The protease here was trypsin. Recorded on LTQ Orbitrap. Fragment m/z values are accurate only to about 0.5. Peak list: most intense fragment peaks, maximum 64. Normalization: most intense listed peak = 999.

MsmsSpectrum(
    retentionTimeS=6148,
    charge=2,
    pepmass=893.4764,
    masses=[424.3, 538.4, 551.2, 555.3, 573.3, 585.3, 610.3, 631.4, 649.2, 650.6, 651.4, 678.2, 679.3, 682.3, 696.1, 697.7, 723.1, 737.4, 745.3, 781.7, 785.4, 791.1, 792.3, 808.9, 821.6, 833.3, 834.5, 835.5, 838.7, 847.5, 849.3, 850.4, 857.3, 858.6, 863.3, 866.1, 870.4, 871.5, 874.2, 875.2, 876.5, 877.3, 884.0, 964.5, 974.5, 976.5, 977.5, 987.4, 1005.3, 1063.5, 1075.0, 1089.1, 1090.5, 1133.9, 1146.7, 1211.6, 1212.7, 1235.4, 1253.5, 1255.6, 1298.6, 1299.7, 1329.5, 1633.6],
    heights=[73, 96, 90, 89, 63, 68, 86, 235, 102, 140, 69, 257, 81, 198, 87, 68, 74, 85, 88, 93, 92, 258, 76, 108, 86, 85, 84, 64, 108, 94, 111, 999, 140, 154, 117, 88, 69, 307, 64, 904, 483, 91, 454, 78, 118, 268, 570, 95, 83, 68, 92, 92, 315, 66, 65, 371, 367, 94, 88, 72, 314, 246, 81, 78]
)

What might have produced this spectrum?
EFQQYLPVVMGPLMK[Label:13C(6)]
Conf.: high, 99%

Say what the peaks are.
977.5  y9
884.0  precursor-H2O²⁺
1090.5  y10
791.1  b6-H2O
678.2  b5-H2O
682.3  y6
987.4  b8-H2O
1235.4  b10
551.2  y5
1253.5  y11
696.1  b5
1005.3  b8
1633.6  b14